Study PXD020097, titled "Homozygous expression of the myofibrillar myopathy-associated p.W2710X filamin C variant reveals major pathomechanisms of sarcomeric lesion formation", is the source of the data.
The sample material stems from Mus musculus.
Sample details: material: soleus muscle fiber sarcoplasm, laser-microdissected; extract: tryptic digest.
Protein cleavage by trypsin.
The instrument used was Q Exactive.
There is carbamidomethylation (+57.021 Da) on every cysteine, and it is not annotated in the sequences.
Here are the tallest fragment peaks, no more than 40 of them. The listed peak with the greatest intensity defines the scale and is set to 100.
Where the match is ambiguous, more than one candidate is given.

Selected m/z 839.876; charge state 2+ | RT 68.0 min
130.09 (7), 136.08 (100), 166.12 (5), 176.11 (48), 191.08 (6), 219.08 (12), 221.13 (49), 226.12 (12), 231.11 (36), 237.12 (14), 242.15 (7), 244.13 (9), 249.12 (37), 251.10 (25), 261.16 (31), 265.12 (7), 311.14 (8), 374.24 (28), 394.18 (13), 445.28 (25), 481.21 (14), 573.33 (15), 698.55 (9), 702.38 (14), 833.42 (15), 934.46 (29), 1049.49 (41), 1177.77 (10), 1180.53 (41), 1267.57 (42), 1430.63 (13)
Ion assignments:
| m/z | ion |
|---|---|
| 261.16 | y2 +NK |
| 374.24 | y3 +L |
| 445.28 | y4 +A |
| 573.33 | y5 +Q |
| 702.38 | y6 +E |
| 833.42 | y7 +M |
| 934.46 | y8 +T |
| 1049.49 | y9 +D |
| 1180.53 | y10 +M |
| 1267.57 | y11 +S |
| 1430.63 | y12 +Y |
| 249.12 | b2 +FT |
| 130.09 | y1-NH3 |
| 244.13 | y2-NH3 |
| 231.11 | b2-H2O |
| 394.18 | b3-H2O |
| 481.21 | b4-H2O |
| 221.13 | a2 |
| 191.08 | int(SM-CO) |
| 219.08 | int(SM) |
| 237.12 | int(TY-CO) |
| 251.10 | int(YS) |
| 265.12 | int(TY) |
| 136.08 | immonium Y |
Sequences that fit:
1. FTYSMDTMEQALNK (prob. 99%)
Modifications: none; Calculated monoisotopic mass: 1677.7378 Da; Matched intensity: 86%; Cleavages seen: 11 of 13; Protein: Nebulin (Neb, A0A571BF58); Residues: 1720-1733; Taxon: Mus musculus; Precursor neutral mass: 1677.737 Da